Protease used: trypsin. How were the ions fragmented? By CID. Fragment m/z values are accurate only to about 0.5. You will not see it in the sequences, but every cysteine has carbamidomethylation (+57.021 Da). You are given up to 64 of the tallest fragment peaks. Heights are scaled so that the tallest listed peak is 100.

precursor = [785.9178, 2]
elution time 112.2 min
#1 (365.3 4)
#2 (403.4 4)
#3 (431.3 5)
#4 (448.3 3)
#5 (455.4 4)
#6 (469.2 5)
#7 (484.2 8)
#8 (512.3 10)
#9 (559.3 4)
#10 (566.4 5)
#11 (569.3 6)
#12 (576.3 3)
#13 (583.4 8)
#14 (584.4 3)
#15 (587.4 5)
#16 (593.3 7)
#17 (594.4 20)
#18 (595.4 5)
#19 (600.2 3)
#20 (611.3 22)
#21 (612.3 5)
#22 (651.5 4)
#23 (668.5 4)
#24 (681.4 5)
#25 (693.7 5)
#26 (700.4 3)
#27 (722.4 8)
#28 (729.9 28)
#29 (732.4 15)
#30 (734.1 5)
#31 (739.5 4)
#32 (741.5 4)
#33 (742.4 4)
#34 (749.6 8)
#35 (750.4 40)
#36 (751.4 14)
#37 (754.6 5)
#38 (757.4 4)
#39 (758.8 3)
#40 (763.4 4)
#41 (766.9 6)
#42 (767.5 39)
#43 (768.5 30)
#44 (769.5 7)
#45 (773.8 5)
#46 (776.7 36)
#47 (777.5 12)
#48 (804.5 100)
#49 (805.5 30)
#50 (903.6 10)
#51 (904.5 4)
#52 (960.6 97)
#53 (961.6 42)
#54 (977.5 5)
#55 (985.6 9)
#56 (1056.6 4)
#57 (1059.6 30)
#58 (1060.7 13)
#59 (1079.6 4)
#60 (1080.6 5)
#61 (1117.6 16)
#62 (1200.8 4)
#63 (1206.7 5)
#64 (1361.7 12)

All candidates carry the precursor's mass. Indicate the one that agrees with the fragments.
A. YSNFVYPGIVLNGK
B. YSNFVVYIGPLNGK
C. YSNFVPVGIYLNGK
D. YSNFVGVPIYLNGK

D, that is, YSNFVGVPIYLNGK.

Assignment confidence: 0.99
Peak annotations: 431.3 y4; 804.5 y7 +PIY; 903.6 y8 +V; 960.6 y9 +G; 1059.6 y10 +V; 1206.7 y11 +F; 365.3 b3 +YSN; 512.3 b4 +F; 611.3 b5 +V; 668.5 b6 +G; 767.5 b7 +V; 977.5 b9 +PI; 576.3 y5-H2O; 593.3 b5-H2O; 749.6 b7-H2O; 750.4 b7-NH3; 484.2 a4; 583.4 a5; 594.4 y5 or b5-NH3; 776.7 precursor-H2O++; 612.3 b5 isotope; 751.4 b7-NH3 isotope; 805.5 y7 isotope; 904.5 y8 isotope; 961.6 y9 isotope; 1060.7 y10 isotope